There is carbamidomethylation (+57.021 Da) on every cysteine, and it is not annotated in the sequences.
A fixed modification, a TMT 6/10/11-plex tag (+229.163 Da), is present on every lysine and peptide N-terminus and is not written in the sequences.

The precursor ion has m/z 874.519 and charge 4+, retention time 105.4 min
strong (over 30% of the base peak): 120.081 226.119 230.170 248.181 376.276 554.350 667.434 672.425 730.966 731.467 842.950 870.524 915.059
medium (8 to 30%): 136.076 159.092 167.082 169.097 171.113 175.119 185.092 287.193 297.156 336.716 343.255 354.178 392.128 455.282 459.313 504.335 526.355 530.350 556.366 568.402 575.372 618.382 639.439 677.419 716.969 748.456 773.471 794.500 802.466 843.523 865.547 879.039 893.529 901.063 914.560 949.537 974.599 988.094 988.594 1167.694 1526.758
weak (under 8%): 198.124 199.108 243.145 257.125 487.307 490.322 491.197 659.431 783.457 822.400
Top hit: GPAVLPEPLKPQAAFPQQPSLPTPAQK
Conf.: firm, 99%
Alternatives: none in contention
Elemental formula: C154[13C]12H267N36[15N]3O42 | Calculated mass: 3494.0269 Da | Explained intensity: 71% | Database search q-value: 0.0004 | Protein match: Synaptojanin-1 (Synj1, Q8CHC4) | Location: 1230-1256 | Observed mass: 3494.047 Da | Order not shown by the fragments: P2-A3, P6-E7, P8-K10, P11-Q12, P16-Q18, P19-L21
Peak identities: 376.276 (y1), 504.335 (y2), 575.372 (y3), 672.425 (y4), 336.716 (y4++), 773.471 (y5), 870.524 (y6), 1167.694 (y9), 287.193 (b1), 455.282 (b3), 554.350 (b4), 667.434 (b5), 893.529 (b7), 730.966 (b10++), 843.523 (b12++), 879.039 (b13++), 914.560 (b14++), 988.094 (b15++), 487.307 (y2-NH3), 526.355 (a4), 639.439 (a5), 167.082 (int. PS-H2O), 169.097 (int. PA), 171.113 (int. AV), 185.092 (int. PS), 198.124 (int. PQ-CO), 199.108 (int. PT), 226.119 (int. PQ), 257.125 (int. QQ), 297.156 (int. PQA), 354.178 (int. PQQ), 568.402 (int. PLK), 794.500 (int. PEPLK), 120.081 (immonium F), 230.170 (intact tag), 731.467 (b10++ isotope), 915.059 (b14++ isotope), 988.594 (b15++ isotope)

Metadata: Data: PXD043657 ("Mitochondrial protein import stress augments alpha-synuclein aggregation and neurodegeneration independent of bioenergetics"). Sampled organism(s): Mus musculus. Digestion enzyme: trypsin. Which instrument? Orbitrap Fusion Lumos.